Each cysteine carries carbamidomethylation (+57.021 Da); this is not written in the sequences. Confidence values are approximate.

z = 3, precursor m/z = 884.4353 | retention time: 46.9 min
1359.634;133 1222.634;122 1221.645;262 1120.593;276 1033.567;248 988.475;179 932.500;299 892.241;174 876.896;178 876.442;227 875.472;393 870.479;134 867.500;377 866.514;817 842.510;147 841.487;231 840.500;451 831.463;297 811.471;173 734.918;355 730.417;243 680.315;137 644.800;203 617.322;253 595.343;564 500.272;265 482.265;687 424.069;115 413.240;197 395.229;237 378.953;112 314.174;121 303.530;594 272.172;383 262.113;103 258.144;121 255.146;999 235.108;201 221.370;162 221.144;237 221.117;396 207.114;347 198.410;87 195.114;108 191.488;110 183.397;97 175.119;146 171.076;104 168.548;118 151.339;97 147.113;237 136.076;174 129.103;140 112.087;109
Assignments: none
Peptide candidates: unknown
Measured neutral mass: 2650.284 Da

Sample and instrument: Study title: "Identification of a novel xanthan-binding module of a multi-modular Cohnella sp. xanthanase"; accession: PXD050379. The origin of the sample is Cohnella sp. Sample details: strain: 56 VKM B-36720; genome: JAZDQE000000000; material: culture supernatant (secretome); extract: in-gel tryptic digest. Protease used: trypsin. Fragment spectra were generated by HCD and measured on Q Exactive HF.